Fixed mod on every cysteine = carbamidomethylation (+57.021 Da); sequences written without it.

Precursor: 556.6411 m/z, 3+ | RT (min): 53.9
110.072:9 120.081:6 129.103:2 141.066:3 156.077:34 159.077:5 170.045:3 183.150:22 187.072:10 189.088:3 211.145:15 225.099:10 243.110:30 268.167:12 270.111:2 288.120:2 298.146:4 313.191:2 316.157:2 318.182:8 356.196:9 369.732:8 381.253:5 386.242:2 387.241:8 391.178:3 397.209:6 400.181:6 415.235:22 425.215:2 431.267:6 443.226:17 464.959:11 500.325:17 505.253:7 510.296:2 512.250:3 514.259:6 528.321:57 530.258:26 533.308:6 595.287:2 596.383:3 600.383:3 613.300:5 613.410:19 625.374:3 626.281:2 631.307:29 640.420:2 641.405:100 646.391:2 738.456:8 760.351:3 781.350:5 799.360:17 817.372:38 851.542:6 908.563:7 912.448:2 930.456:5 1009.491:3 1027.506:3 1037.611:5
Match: IPIGFIPLGETSSLSH [high]
Mods: none | Formula: C77H122N18O23 | Matched intensity: 90% | Backbone bonds with an ion: 13 of 15 | Precursor neutral mass: 1666.901 Da
Fragment assignments:
y1 156.077
y2 243.110
y3 356.196
y4 443.226
y5 530.258
y6 631.307
y6²⁺ 316.157
y7 760.351
y8 817.372
y9 930.456
y10 1027.506
y10²⁺ 514.259
b2 211.145
b4 381.253
b5 528.321
b6 641.405
b7 738.456
b8 851.542
b9 908.563
b10 1037.611
y2-H2O 225.099
y4-H2O 425.215
y5-H2O 512.250
y6-H2O 613.300
y8-H2O 799.360
y8-H2O²⁺ 400.181
y9-H2O 912.448
y10-H2O 1009.491
y10-H2O²⁺ 505.253
a2 183.150
a5 500.325
a6 613.410
GE-CO internal 159.077
GE internal 187.072
TS internal 189.088
PIG internal 268.167
GET-H2O internal 270.111
GET internal 288.120
IGF internal 318.182
PLGE internal 397.209
PIGF internal 415.235
IGFI internal 431.267
PIGFIP internal 625.374
H immonium 110.072
F immonium 120.081

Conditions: This sample is of Homo sapiens origin. The fragments were produced by HCD.